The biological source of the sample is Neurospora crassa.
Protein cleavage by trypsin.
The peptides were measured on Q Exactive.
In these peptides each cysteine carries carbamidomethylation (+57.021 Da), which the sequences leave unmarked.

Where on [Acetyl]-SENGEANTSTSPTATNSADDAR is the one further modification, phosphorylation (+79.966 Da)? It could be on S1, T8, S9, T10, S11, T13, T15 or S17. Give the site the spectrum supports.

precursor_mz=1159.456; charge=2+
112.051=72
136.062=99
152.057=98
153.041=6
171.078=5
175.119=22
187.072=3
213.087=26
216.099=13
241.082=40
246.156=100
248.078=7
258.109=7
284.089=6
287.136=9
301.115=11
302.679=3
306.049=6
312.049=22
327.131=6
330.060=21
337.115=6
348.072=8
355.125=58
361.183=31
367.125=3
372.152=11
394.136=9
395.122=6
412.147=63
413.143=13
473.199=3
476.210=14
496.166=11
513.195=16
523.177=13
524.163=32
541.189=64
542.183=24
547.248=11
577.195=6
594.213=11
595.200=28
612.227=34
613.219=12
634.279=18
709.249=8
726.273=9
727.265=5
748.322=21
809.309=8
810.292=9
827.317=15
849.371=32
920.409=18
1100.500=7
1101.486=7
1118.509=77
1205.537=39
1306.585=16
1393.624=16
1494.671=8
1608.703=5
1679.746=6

Site: S1. Peptide: [Acetyl]-S[Phospho]ENGEANTSTSPTATNSADDAR. The evidence from y15 at 1494.671, y16 at 1608.703 and y17 at 1679.746 fits S1 and not T8. y14 at 1393.624, y15 at 1494.671 and y17 at 1679.746 can be explained by S1 but not by S9. A fit to y13 at 1306.585, y14 at 1393.624 and y15 at 1494.671 is obtained with S1 and not with T10.

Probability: 0.99
Marked peaks:
y1: 175.12
y2: 246.16
y3: 361.18
y4: 476.21
y5: 547.25
y6: 634.28
y7: 748.32
y8: 849.37
y9: 920.41
y11: 1118.51
y12: 1205.54
y13: 1306.59
y14: 1393.62
y15: 1494.67
y16: 1608.70
y17: 1679.75
y11-H2O: 1100.50
y11-NH3: 1101.49
b2-H3PO4: 241.08
b3-H3PO4: 355.13
b4-H3PO4: 412.15
b5-H3PO4: 541.19
b6-H3PO4: 612.23
b7-H3PO4: 726.27
b8-H3PO4: 827.32
int(GE): 187.07
int(NT): 216.10
int(GEA): 258.11
int(ANT): 287.14
int(ENG): 301.12
int(NGEA): 372.15